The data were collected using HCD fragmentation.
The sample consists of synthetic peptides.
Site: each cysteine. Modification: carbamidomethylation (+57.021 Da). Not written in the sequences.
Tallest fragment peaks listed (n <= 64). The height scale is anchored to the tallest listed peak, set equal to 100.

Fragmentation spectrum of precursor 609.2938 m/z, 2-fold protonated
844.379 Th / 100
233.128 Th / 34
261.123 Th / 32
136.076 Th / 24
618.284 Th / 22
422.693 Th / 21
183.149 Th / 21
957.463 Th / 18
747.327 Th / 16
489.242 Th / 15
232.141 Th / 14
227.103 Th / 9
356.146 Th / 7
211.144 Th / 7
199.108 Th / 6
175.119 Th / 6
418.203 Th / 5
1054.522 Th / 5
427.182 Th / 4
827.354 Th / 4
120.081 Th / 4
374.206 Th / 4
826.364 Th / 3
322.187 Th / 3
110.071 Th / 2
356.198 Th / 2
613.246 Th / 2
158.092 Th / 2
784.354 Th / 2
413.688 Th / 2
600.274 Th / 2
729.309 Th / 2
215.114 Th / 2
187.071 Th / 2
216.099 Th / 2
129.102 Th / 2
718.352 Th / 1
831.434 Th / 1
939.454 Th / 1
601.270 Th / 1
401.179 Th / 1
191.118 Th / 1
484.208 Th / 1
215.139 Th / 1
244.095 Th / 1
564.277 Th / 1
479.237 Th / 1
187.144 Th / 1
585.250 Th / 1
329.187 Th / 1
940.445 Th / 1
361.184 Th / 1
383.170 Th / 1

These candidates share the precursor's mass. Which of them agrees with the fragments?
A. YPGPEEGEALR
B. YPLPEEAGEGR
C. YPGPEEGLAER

Answer B: YPLPEEAGEGR.

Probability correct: 99%
Annotated peaks:
mz,ion
136.08,immonium Y
158.09,y1-NH3
175.12,y1
183.15,int(PL-CO)
187.07,int(GE)
199.11,int(PE-CO)
211.14,int(PL)
215.11,y2-NH3
227.10,int(PE)
232.14,y2
233.13,a2
244.10,int(GEG)
261.12,b2
356.15,int(PEE)
356.20,b3-H2O
361.18,y3
374.21,b3
401.18,y4-NH3
413.69,y8-H2O++
418.20,y4
422.69,y8++
427.18,int(PEEA)
479.24,y9++
489.24,y5
600.27,y6-H2O
613.25,int(PEEAGE)
618.28,y6
747.33,y7
826.36,y8-H2O
827.35,y8-NH3
844.38,y8
939.45,y9-H2O
940.45,y9-NH3
957.46,y9
1054.52,y10